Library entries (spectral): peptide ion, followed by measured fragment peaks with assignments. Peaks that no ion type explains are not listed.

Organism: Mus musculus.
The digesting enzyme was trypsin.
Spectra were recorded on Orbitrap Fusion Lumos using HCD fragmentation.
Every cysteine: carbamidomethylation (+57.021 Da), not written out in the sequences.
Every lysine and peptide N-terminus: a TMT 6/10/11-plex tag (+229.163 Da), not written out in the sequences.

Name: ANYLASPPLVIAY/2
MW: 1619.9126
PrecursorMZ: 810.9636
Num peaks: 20
136.076 15 imm Y
182.081 3 y1
230.170 41 whole tag
235.107 4 y2-H2O
253.117 4 y2
301.207 11 b1
308.197 25 int(PPL)
407.265 24 int(PPLV)
415.250 17 b2
520.349 5 int(PPLVI)
550.318 19 a3
578.312 60 b3
663.402 11 a4
691.397 52 b4
762.433 56 b5
821.470 16 a6
831.455 69 b6-H2O
849.465 100 b6
1128.658 8 a9
1156.657 8 b9
Est. probability: 0.99